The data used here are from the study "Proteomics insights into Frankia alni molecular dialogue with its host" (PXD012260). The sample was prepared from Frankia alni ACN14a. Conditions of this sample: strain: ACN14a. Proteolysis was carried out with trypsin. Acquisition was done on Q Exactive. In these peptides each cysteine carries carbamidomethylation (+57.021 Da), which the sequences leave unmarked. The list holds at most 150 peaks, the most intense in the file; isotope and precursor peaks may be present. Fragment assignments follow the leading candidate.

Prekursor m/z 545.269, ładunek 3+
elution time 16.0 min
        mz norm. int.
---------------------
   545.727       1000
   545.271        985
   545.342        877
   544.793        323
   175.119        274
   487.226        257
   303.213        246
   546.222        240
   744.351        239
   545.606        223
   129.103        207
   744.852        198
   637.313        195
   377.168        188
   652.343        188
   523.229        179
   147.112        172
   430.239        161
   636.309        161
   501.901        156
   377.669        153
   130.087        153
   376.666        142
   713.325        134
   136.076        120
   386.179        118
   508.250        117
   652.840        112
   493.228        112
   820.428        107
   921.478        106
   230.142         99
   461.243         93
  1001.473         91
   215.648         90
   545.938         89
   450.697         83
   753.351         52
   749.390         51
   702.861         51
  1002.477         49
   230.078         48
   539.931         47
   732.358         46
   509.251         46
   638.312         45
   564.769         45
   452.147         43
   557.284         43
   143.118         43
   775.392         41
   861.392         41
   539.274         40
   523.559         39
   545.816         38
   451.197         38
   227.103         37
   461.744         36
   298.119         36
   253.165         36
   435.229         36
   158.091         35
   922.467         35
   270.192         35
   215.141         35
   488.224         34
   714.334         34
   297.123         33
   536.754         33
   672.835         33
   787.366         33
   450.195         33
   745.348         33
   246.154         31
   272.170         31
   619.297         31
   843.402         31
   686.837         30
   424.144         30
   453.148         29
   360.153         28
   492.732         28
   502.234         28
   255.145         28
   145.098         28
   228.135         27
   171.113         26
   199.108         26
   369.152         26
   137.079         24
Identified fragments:
- 545.27: precursor(3+)
- 487.23: b4
- 744.35: b13(2+)
- 545.61: precursor(3+) iso1
- 129.10: y1-H2O
- 744.85: b13(2+) iso1
- 147.11: y1
- 130.09: y1-NH3
- 713.33: b6
- 386.18: b3
- 820.43: y7
- 921.48: y8
- 461.24: y8(2+)
- 545.94: precursor(3+) iso2
- 749.39: y6
- 732.36: y6-NH3
- 564.77: b10(2+)
- 539.27: precursor-H2O(3+)
- 461.74: y8(2+) iso1
- 714.33: b6 iso1
- 745.35: b13(2+) iso2
- 686.84: b12(2+)
- 360.15: int PFD
- 369.15: b3-NH3
Best match: RNDTPETASRPFDK [very high]
Molecular formula: C68H108N22O25; Intensity explained: 33%; Cleavages seen: 8 of 13; Protein match: Beta-ketoacyl-ACP synthase II (fab, Q0RE11); Position in protein: 209-222